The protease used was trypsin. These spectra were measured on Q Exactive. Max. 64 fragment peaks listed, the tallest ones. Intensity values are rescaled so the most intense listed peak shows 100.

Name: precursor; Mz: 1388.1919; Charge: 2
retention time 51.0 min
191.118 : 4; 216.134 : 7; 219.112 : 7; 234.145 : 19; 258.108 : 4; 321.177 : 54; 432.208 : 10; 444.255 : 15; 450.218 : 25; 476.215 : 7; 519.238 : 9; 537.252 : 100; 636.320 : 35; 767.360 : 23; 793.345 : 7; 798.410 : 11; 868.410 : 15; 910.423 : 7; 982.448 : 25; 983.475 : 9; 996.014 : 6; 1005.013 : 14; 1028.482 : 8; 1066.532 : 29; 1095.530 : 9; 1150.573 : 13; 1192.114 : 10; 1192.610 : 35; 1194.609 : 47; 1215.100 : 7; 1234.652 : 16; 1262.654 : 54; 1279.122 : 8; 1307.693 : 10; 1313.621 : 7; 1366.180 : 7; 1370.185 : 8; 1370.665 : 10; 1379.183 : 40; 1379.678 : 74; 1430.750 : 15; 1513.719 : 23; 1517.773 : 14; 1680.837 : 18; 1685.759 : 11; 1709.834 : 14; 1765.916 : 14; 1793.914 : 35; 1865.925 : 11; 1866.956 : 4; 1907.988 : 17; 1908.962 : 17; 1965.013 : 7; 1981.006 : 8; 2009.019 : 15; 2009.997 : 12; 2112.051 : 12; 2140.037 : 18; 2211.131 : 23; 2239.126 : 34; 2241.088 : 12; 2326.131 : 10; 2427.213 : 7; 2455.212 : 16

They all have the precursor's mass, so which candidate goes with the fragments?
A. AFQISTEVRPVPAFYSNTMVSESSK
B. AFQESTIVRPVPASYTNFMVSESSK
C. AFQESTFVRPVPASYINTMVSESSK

C. b and y ions matched: 19 for A, 19 for B and 33 for C.

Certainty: 0.99
Annotation:
191.118,a2
216.134,y2-18
219.112,b2
234.145,y2
258.108,internal QE
321.177,y3
432.208,y4-18
450.218,y4
476.215,b4
519.238,y5-18
537.252,y5
636.320,y6
767.360,y7
793.345,b7-18
868.410,y8
910.423,b8
982.448,y9
996.014,b18-18(2+)
1005.013,b18(2+)
1066.532,b9
1095.530,y10
1150.573,y21(2+)
1215.100,y22(2+)
1234.652,a11
1262.654,b11
1279.122,y23(2+)
1379.183,parent-18(2+)
1379.678,parent-17(2+)
1430.750,b13
1513.719,y14
1517.773,b14
1680.837,b15
1709.834,y16
1765.916,a16
1793.914,b16
1865.925,y17
1907.988,b17
1965.013,y18
1981.006,a18
2009.019,b18
2112.051,y19
2140.037,b19
2211.131,a20
2239.126,b20
2326.131,b21
2427.213,a22
2455.212,b22
Likely co-fragmented peptide: SGQLYGDAHVWVQDEPPQVDYADGQVIPGELPQEPATR (3+, m/z 1388.00): y4 444.255, y7 798.410, b10 1028.482, y11 1194.609, y12 1307.693, b12 1313.621, b15 1685.759